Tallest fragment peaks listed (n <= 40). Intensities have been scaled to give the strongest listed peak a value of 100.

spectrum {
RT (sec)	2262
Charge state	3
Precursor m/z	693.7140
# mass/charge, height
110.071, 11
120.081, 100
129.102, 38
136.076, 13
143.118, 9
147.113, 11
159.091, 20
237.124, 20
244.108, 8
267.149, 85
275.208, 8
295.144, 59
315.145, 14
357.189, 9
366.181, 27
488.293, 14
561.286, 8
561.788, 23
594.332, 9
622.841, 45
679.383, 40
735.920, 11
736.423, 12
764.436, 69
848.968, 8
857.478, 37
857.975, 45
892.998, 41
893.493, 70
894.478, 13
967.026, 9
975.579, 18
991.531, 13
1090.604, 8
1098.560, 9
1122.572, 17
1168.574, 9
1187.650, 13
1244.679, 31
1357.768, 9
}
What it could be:
* FFAWGLLGPDYRGPLNKK, 99%
PTMs: none; Chemical formula: C101H147N25O23; Intensity explained: 86%; Bond coverage: 11 of 17; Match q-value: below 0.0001; Protein's organism: Akkermansia muciniphila; Neutral mass: 2078.120 Da; Stretches of unproven order: Y11-N16
Fragment annotation:
y1 147.113
y2 275.208
y8 975.579
y8^2 488.293
y9 1090.604
y10 1187.650
y10^2 594.332
y11 1244.679
y11^2 622.841
y12 1357.768
y12^2 679.383
y13^2 735.920
y14^2 764.436
y15^2 857.478
y16^2 892.998
b2 295.144
b3 366.181
b17^2 967.026
y1-H2O 129.102
y15-NH3^2 848.968
a2 267.149
int WG 244.108
int AWG 315.145
Imm-F 120.081
Imm-Y 136.076
Imm-W 159.091
y13^2 iso1 736.423
y15^2 iso1 857.975
y16^2 iso1 893.493

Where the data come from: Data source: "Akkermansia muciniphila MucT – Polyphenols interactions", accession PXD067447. The specimen is from Akkermansia muciniphila ATCC BAA-835. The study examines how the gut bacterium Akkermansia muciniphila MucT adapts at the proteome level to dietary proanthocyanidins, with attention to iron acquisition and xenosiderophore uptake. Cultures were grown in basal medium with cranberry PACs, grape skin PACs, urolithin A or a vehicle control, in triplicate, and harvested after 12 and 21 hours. Sample details: strain: MucT (ATCC BAA-835); material: cells; medium: basal medium; treatment: vehicle control; time: 21 h. Digested with trypsin. Acquired on Orbitrap Exploris 480 with HCD.